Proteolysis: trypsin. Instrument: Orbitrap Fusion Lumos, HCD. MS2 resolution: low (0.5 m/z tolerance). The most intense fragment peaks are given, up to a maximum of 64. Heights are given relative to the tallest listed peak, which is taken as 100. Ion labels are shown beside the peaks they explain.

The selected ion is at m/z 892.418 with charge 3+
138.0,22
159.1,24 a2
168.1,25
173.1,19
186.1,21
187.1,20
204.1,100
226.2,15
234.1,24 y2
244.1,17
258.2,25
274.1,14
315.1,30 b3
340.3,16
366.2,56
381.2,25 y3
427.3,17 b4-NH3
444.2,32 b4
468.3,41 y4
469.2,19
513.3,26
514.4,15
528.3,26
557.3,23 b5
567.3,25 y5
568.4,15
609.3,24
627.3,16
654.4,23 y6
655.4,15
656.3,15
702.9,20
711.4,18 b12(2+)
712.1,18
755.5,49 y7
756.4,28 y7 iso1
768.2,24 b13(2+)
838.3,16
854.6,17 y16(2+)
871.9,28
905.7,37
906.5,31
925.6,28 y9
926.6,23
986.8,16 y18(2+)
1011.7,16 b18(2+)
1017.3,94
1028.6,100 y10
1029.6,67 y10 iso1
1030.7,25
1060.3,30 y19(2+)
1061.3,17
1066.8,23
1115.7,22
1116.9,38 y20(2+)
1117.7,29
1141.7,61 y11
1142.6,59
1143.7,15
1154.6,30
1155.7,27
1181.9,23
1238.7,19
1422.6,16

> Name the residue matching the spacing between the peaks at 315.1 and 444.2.
Peak-to-peak difference 129.1; matches glutamate (E), residue mass 129.0.

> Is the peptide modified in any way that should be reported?
Yes. On the peptide: oxidation on M6.

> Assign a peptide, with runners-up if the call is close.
{"ADQELM[+15.9949]TYSHDNIICGITSVSFSK": "confident"}

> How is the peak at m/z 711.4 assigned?
m/z 711.4 is due to b12(2+), that is, the first 12 residues (ADQELMTYSHDN), charge 2+.